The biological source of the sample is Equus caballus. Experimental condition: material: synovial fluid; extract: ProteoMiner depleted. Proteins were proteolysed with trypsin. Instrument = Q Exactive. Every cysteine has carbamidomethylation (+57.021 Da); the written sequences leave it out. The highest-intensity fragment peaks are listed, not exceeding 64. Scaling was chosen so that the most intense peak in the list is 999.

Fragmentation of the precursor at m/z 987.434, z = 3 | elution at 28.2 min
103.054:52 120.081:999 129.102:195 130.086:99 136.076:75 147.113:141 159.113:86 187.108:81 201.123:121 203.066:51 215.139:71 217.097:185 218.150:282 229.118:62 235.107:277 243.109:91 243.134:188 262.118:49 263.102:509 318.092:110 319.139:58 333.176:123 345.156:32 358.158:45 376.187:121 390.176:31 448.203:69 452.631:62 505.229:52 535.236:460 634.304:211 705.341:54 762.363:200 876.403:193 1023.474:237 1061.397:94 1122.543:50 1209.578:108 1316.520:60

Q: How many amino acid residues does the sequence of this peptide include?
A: 26 amino acid residues.

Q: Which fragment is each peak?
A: 147.113 y1 | 218.150 y2 | 333.176 y3 | 448.203 y4 | 535.236 y5 | 634.304 y6 | 705.341 y7 | 762.363 y8 | 876.403 y9 | 1023.474 y10 | 1122.543 y11 | 1209.578 y12 | 263.102 b2 | 376.187 b3 | 505.229 b4 | 129.102 y1-H2O | 130.086 y1-NH3 | 201.123 y2-NH3 | 235.107 a2 | 159.113 int(SV-CO) | 187.108 int(SV) | 203.066 int(SD) | 215.139 int(LE-CO) | 229.118 int(DL) | 243.109 int(NGA) | 243.134 int(LE) | 262.118 int(FN) | 318.092 int(SDD) | 319.139 int(FNG) | 358.158 int(DLE) | 390.176 int(FNGA) | 120.081 Imm-F | 136.076 Imm-Y

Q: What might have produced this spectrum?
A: FDLESDTYCRYDSVSVFNGAVSDDAK
Confidence in the match: confident, 99%
Alternatives: none

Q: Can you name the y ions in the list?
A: y1, y2, y3, y4, y5, y6, y7, y8, y9, y10, y11 and y12.